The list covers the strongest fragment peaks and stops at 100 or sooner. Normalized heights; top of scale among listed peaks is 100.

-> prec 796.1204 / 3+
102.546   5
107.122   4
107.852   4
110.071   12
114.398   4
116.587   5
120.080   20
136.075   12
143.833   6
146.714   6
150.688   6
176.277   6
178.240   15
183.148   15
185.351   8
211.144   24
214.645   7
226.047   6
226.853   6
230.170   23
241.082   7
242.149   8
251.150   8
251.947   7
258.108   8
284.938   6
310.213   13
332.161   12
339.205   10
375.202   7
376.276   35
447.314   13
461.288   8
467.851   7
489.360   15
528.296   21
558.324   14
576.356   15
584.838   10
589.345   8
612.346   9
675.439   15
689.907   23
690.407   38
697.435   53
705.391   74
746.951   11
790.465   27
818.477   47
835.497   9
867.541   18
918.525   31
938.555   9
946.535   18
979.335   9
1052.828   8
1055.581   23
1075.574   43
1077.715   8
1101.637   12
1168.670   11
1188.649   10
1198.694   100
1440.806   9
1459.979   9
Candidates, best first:
1) [TMT6plex]-AAWFLQELPSFAVPAGILAR (prob. 0.90)
Mods: a TMT 6/10/11-plex tag on the N-terminus
Formula: C112[13C]4H177N26[15N]O27
Precursor error: -0.8 ppm
Backbone bonds with an ion: 9 of 19
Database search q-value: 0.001
Species: Felis catus
Observed mass: 2385.339 Da
Peak annotations: 120.08 is immonium F, 230.17 is intact tag, 242.15 is int AGI, 332.16 is int PSF, 339.21 is int AVPA, 558.32 is b3, 697.44 is y7, 705.39 is b4, 818.48 is b5, 867.54 is y9, 946.54 is b6, 1075.57 is b7, 1101.64 is y11, 1198.69 is y12

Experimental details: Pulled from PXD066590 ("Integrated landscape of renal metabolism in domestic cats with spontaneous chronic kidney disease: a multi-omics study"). The sample material stems from Felis catus. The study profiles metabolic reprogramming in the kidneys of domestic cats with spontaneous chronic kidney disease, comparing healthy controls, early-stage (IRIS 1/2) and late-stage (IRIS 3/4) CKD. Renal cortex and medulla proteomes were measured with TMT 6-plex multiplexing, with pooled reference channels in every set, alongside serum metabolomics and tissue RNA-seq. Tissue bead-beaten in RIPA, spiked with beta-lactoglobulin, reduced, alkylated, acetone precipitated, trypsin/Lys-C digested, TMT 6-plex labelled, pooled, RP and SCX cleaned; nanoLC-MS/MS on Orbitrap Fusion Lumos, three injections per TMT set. Recorded for this sample: material: kidney medulla. Digestion: trypsin. Data acquired on Orbitrap Fusion Lumos.